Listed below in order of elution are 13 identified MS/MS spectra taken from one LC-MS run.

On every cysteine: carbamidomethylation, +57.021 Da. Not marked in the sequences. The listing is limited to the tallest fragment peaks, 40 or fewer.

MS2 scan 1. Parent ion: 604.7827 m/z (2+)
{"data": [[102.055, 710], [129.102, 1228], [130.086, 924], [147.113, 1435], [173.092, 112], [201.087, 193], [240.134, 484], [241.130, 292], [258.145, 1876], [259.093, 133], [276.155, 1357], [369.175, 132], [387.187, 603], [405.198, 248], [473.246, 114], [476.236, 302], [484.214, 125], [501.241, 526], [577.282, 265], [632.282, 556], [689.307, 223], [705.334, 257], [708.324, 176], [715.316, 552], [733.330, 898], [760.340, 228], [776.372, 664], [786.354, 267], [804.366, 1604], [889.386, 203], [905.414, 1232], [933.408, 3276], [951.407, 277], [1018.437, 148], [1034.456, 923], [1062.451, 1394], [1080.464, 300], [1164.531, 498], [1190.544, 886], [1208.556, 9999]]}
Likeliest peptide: TRNEMTAEEK (confidence 0.99)
Molecular formula: C47H81N15O20S
Bond coverage: 7 of 9
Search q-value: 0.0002
Peak identities:
mz,ion
102.055,imm(E)
129.102,y1-H2O
130.086,y1-NH3
147.113,y1
173.092,int(TA)
201.087,int(AE)
241.130,b2-NH3
258.145,y2-H2O
259.093,int(EE)
276.155,y2
387.187,y3-H2O
405.198,y3
473.246,a4
476.236,y4
484.214,b4-NH3
501.241,b4
577.282,y5
632.282,b5
705.334,a6
708.324,y6
715.316,b6-H2O
733.330,b6
776.372,a7
786.354,b7-H2O
804.366,b7
905.414,a8
933.408,b8
951.407,y8
1034.456,a9
1062.451,b9
1208.556,p

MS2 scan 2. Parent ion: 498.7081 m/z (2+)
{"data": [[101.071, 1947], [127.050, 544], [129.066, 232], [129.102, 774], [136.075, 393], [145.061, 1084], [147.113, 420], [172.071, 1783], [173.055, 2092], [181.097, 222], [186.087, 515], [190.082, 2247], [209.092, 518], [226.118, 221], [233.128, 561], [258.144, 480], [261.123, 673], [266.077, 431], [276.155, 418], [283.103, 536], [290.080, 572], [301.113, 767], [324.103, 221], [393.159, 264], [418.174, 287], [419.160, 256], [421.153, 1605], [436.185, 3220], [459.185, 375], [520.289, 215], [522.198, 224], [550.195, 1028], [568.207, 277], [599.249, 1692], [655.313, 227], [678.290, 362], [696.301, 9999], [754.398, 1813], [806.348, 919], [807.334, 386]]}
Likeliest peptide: DGQPYCEK (confidence 0.99)
Molecular formula: C41H61N11O16S
Bond coverage: 6 of 7
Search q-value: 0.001
Peak identities:
mz,ion
101.071,imm(Q)
129.102,y1-H2O
136.075,imm(Y)
145.061,a2
147.113,y1
173.055,b2
186.087,int(GQ)
226.118,int(QP)
233.128,int(PY-CO)
258.144,y2-H2O
261.123,int(PY)
276.155,y2
283.103,b3-H2O
290.080,int(CE)
301.113,b3
418.174,y3-H2O
419.160,y3-NH3
421.153,int(PYC)
436.185,y3
550.195,int(PYCE)
599.249,y4
678.290,y5-H2O
696.301,y5
806.348,y6-H2O
807.334,y6-NH3

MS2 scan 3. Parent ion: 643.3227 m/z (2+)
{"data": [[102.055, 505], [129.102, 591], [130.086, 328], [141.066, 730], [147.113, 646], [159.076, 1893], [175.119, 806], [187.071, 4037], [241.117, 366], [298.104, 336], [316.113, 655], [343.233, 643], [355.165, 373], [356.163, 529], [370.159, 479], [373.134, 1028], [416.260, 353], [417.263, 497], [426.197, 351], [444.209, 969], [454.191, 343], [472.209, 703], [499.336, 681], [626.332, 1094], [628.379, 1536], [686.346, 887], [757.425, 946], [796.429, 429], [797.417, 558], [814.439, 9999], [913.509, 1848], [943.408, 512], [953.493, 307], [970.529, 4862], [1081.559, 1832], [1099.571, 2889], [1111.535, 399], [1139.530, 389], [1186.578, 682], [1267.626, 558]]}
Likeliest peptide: GEEGVGEERPVK (confidence 0.99)
Molecular formula: C53H88N16O21
Bond coverage: 9 of 11
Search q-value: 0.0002
Peak identities:
mz,ion
102.055,imm(E)
129.102,y1-H2O
130.086,y1-NH3
147.113,y1
159.076,a2
187.071,b2
298.104,b3-H2O
316.113,b3
343.233,y3
373.134,b4
454.191,b5-H2O
499.336,y4
628.379,y5
757.425,y6
796.429,y7-H2O
797.417,y7-NH3
814.439,y7
913.509,y8
943.408,b9
970.529,y9
1081.559,y10-H2O
1099.571,y10
1111.535,a11
1139.530,b11

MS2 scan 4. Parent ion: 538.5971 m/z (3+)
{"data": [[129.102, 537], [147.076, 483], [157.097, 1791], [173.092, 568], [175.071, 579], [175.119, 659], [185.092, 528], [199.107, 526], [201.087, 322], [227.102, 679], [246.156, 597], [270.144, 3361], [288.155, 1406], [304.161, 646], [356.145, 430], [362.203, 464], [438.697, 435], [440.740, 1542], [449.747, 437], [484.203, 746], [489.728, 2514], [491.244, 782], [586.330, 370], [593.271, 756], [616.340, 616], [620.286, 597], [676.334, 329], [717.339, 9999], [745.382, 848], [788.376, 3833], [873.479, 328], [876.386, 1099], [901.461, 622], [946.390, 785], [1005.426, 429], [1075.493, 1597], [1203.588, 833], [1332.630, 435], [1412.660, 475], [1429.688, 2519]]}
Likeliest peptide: SPPESENKEQLEAR (confidence 0.99)
Molecular formula: C66H108N20O27
Bond coverage: 8 of 13
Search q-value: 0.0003
Peak identities:
mz,ion
157.097,a2
175.119,y1
185.092,b2
246.156,y2
616.340,y5
745.382,y6
873.479,y7
1203.588,y10
1332.630,y11
1412.660,y12-NH3
1429.688,y12

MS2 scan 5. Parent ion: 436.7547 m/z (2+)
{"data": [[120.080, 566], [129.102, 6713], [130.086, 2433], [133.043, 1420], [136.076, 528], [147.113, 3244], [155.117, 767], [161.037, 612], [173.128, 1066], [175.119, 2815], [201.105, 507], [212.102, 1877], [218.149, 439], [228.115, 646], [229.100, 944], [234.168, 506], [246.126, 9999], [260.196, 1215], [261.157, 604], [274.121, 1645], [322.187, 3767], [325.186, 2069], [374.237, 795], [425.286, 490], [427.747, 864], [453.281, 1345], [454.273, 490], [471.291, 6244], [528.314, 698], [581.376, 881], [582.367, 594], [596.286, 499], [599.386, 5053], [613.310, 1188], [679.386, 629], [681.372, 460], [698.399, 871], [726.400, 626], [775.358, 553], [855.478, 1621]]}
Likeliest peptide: CIKPNLK (confidence 0.99)
Molecular formula: C38H69N11O10S
Bond coverage: 5 of 6
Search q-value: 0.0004
Peak identities:
mz,ion
129.102,y1-H2O
130.086,y1-NH3
133.043,a1
147.113,y1
212.102,int(PN)
246.126,a2
260.196,y2
274.121,b2
325.186,int(PNL)
374.237,y3
427.747,p-H2O^2
453.281,y4-H2O
471.291,y4
596.286,b5-NH3
599.386,y5
613.310,b5
698.399,a6
726.400,b6

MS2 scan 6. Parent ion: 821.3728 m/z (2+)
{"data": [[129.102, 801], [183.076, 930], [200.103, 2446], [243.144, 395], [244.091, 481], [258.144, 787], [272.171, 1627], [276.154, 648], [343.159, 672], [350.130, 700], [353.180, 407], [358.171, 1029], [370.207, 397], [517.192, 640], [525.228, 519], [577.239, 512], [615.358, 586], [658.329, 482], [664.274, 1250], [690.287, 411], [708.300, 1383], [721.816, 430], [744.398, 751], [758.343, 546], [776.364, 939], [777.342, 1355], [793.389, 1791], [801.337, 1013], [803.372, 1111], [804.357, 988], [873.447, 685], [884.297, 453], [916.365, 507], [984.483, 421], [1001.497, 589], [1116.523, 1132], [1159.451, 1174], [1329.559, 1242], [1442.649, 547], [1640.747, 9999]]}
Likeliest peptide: AQLGINEDHSEGDEK (confidence 0.99)
Molecular formula: C66H104N20O29
Bond coverage: 9 of 14
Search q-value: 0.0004
Peak identities:
mz,ion
129.102,y1-H2O
183.076,b2-NH3
200.103,b2
258.144,y2-H2O
276.154,y2
353.180,b4-NH3
370.207,b4
577.239,y5
664.274,y6
721.816,y13^2
777.342,y14-NH3^2
801.337,y7
916.365,y8
1159.451,y10
1329.559,y12
1442.649,y13

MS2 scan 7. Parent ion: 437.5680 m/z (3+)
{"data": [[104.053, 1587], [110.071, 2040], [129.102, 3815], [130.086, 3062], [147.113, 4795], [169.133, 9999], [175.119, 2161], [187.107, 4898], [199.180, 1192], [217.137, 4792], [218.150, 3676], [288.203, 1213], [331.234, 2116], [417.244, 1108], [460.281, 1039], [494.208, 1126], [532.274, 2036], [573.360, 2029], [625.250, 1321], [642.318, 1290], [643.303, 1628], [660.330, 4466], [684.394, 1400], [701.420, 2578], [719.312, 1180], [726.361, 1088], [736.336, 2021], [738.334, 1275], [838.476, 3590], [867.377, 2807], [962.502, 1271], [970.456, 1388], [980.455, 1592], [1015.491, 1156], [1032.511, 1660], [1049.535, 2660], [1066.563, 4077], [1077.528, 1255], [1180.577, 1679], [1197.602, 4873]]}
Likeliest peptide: LMNNHQLELAK (confidence 0.99)
Molecular formula: C56H95N17O17S
Bond coverage: 9 of 10
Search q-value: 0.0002
Peak identities:
mz,ion
104.053,imm(M)
110.071,imm(H)
129.102,y1-H2O
130.086,y1-NH3
147.113,y1
217.137,a2
218.150,y2
331.234,y3
460.281,y4
494.208,int(NNHQ)
573.360,y5
684.394,y6-NH3
701.420,y6
738.334,b6
838.476,y7
980.455,b8
1049.535,y9-NH3
1066.563,y9
1180.577,y10-NH3
1197.602,y10

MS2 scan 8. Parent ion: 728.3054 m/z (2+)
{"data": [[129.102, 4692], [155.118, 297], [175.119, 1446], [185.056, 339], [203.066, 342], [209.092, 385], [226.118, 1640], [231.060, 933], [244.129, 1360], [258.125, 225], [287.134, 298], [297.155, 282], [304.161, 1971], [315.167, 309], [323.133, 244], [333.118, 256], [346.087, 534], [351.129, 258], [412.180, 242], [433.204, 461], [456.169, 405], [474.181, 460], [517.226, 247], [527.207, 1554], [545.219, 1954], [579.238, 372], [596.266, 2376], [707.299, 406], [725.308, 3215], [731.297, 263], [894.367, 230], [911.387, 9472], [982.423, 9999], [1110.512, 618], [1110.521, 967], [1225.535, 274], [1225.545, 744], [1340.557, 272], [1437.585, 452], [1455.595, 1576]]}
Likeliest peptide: DDDKAWEYEER (confidence 0.99)
Molecular formula: C62H86N16O25
Bond coverage: 9 of 10
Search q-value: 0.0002
Peak identities:
mz,ion
175.119,y1
203.066,a2
231.060,b2
244.129,int(DK)
258.125,int(AW)
287.134,y2-NH3
304.161,y2
315.167,int(DKA)
346.087,b3
433.204,y3
456.169,b4-H2O
474.181,b4
517.226,a5
527.207,b5-H2O
545.219,b5
579.238,y4-NH3
596.266,y4
707.299,y5-H2O
725.308,y5
731.297,b6
894.367,y6-NH3
911.387,y6
982.423,y7
1110.521,y8
1225.545,y9
1455.595,p

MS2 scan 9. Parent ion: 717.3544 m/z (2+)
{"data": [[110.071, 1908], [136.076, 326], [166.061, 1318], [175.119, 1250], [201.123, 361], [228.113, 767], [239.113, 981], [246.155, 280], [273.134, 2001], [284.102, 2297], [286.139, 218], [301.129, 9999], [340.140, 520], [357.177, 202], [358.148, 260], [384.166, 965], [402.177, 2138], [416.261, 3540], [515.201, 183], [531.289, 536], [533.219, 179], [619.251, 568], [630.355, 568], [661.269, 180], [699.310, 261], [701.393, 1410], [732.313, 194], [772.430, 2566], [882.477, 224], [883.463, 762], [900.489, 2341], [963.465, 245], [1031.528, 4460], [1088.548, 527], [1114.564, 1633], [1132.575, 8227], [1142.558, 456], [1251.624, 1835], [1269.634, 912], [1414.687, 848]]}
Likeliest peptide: YHTMQAAVDAVAR at M+1 (confidence 0.90)
Molecular formula: C61H97N19O19S
Bond coverage: 11 of 12
Peak identities:
mz,ion
110.071,imm(H)
136.076,imm(Y)
175.119,y1
239.113,int(HT)
246.155,y2
273.134,a2
286.139,int(AVD)
301.129,b2
357.177,int(AAVD)
358.148,b6-NH3^2
384.166,b3-H2O
402.177,b3
416.261,y4
515.201,b4-H2O
531.289,y5
533.219,b4
630.355,y6
661.269,b5
701.393,y7
732.313,b6
772.430,y8
882.477,y9-H2O
883.463,y9-NH3
900.489,y9
1031.528,y10
1114.564,y11-H2O
1132.575,y11
1251.624,y12-H2O
1269.634,y12

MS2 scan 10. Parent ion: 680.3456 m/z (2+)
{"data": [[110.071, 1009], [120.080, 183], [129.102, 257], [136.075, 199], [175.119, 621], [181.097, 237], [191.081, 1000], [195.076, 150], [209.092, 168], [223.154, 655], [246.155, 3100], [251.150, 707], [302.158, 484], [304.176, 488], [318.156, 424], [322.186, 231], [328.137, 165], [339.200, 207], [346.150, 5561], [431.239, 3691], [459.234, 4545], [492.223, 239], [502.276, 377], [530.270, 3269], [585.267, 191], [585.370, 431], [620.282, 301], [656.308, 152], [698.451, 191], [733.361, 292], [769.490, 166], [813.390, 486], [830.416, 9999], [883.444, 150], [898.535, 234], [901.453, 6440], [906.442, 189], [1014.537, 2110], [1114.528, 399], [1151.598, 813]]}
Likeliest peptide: [-17.0265]-QPHLAPLQMDAR (confidence 0.99)
Molecular formula: C59H94N18O17S
Bond coverage: 9 of 11
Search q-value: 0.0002
Peak identities:
mz,ion
110.071,imm(H)
175.119,y1
181.097,a2
191.081,b2-H2O
209.092,b2
223.154,int(HL-CO)
246.155,y2
251.150,int(HL)
318.156,a3
322.186,int(HLA)
328.137,b3-H2O
339.200,int(PLQ)
346.150,b3
431.239,a4
459.234,b4
492.223,y4
502.276,a5
530.270,b5
585.267,int(PLQMD)
620.282,y5
656.308,int(PLQMDA)
733.361,y6
813.390,y7-NH3
830.416,y7
883.444,y8-H2O
901.453,y8
1014.537,y9
1114.528,b10
1151.598,y10

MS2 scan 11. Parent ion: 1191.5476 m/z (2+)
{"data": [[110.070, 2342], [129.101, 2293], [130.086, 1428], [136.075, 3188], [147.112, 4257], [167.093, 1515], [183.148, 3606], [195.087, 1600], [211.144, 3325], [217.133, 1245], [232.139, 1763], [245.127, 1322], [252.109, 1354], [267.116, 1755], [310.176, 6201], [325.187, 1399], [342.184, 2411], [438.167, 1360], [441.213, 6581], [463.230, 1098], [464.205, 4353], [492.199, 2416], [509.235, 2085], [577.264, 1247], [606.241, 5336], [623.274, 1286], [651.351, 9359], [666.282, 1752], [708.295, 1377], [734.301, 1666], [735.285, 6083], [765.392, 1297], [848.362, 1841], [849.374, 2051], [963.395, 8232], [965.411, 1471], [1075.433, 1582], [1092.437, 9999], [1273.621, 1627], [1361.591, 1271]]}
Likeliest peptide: QWGHNELDEPFYTNPIMYK (confidence 0.90)
Molecular formula: C110H152N26O32S
Bond coverage: 7 of 18
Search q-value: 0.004
Peak identities:
mz,ion
110.070,imm(H)
129.101,y1-H2O
130.086,y1-NH3
136.075,imm(Y)
147.112,y1
167.093,int(GH-CO)
183.148,int(PI-CO)
195.087,int(GH)
211.144,int(PI)
217.133,int(PF-CO)
245.127,int(PF)
252.109,int(HN)
310.176,y2
325.187,int(NPI)
342.184,int(PIM)
441.213,y3
492.199,b4-NH3
509.235,int(PFYT)
606.241,b5-NH3
623.274,b5
651.351,y5
734.301,b6-H2O
735.285,b6-NH3
765.392,y6
848.362,b7-NH3
963.395,b8-NH3
1092.437,b9-NH3
1273.621,y10

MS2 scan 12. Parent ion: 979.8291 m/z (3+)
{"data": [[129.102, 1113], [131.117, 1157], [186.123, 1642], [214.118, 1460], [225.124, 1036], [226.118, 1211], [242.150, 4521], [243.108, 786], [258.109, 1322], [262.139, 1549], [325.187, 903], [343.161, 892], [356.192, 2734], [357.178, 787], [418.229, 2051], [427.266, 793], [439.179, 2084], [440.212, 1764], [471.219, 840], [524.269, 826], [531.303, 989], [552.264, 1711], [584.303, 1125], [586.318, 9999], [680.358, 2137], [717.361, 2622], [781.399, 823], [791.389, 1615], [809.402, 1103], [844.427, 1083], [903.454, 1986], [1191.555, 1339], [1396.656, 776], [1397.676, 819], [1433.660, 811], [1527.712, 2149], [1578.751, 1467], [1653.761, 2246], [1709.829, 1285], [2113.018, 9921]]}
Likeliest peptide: LQNVEQLPPDEIKELCQSVMPAGVDK (confidence 0.90)
Molecular formula: C126H209N33O43S2
Bond coverage: 12 of 25
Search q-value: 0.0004
Peak identities:
mz,ion
129.102,y1-H2O
186.123,int(NV-CO)
214.118,int(NV)
225.124,b2-NH3
226.118,int(PAG)
242.150,b2
243.108,int(QN)
258.109,int(EQ)
262.139,y2
325.187,int(PAGV)
343.161,int(NVE)
356.192,b3
357.178,int(VEQ)
418.229,y4
439.179,int(PPDE)
440.212,int(PAGVD)
471.219,int(QNVE)
552.264,int(PPDEI)
584.303,b5
586.318,y6
680.358,int(PPDEIK)
717.361,y7
781.399,y14^2
903.454,y9
1191.555,y11
1433.660,y13
2113.018,y19

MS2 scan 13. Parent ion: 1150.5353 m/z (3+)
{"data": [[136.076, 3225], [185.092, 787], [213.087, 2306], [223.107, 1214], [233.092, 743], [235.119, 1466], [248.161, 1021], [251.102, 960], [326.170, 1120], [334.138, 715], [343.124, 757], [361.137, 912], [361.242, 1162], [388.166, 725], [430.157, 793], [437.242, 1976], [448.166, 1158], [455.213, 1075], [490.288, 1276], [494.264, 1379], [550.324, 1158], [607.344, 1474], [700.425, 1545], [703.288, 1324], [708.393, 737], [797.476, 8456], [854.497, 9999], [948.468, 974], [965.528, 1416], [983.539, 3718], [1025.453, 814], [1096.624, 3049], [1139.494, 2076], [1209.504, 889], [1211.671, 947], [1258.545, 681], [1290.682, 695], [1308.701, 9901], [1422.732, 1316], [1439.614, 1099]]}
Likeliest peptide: YSTGSDSASFPHTTPSMCLNPDLEGPPLELTK (confidence 0.90)
Molecular formula: C149H229N37O53S2
Bond coverage: 12 of 31
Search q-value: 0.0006
Peak identities:
mz,ion
136.076,imm(Y)
185.092,int(PS)
213.087,int(PD)
223.107,a2
233.092,b2-H2O
235.119,int(PH)
248.161,y2
251.102,b2
326.170,int(PDL)
334.138,b3-H2O
361.137,int(TGSD)
361.242,y3
388.166,int(CLN)
437.242,int(PPLE)
455.213,int(PDLE)
490.288,y4
550.324,int(PPLEL)
700.425,y6
703.288,int(PSMCLN)
797.476,y7
854.497,y8
948.468,y17-H2O^2
965.528,y9-H2O
983.539,y9
1096.624,y10
1290.682,y12-H2O
1308.701,y12
1422.732,y13
1439.614,b14

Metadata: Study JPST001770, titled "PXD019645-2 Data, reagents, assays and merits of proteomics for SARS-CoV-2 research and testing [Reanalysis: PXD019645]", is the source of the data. The proteins underwent trypsin digestion. Spectra were acquired on Orbitrap Fusion Lumos.